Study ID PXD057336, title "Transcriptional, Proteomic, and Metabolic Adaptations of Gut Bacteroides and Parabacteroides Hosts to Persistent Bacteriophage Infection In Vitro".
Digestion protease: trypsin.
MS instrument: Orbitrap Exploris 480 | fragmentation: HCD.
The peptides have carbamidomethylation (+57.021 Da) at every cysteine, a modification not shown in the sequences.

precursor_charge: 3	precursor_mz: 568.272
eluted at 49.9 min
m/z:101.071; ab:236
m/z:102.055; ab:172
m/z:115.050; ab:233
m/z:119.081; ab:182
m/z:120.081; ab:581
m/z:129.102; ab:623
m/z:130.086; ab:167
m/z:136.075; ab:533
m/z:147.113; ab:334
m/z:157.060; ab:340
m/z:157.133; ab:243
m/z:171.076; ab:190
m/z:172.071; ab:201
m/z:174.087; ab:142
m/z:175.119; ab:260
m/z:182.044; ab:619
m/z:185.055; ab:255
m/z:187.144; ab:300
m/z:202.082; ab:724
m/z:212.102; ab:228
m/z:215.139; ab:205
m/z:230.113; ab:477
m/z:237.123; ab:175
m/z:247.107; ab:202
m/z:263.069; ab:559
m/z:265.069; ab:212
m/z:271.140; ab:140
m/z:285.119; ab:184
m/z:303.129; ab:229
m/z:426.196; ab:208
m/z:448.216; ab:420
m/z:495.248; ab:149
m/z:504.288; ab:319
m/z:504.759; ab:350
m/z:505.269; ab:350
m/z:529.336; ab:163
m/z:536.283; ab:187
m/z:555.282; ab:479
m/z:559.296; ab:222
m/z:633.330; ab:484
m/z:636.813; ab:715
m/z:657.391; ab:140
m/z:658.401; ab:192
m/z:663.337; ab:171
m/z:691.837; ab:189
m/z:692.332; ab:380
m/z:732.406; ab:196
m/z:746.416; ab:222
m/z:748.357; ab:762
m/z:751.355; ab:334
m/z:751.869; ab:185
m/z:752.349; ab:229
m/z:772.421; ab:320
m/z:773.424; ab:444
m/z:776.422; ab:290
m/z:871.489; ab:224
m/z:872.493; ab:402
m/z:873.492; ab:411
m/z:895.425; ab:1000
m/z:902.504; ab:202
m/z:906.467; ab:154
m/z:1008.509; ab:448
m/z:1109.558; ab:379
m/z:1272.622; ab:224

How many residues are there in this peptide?
A total of 14 residues.

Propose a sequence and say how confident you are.
SNTQYTLFDESKNR (secure, 99%)

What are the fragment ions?
y1 = 175.119 | y4 = 504.288 | y5 = 633.330 | y6 = 748.357 | y7 = 895.425 | y7(2+) = 448.216 | y8 = 1008.509 | y8(2+) = 504.759 | y9 = 1109.558 | y9(2+) = 555.282 | y10 = 1272.622 | y10(2+) = 636.813 | b2 = 202.082 | b3 = 303.129 | y11-18(2+) = 691.837 | y11-17(2+) = 692.332 | b2-17 = 185.055 | b3-18 = 285.119 | a2 = 174.087 | internal TL-28 = 187.144 | internal TQ-18 = 212.102 | internal TL = 215.139 | internal TQ = 230.113 | immonium Q = 101.071 | immonium E = 102.055 | immonium F = 120.081 | immonium Y = 136.075
Probable second peptide in the scan: DM[Oxidation]VDGAPSVVK, charge 2, m/z 567.28; its peaks: y1 = 147.113 | b2 = 263.069 | y5 = 529.336 | y7 = 657.391 | y8 = 772.421 | y9 = 871.489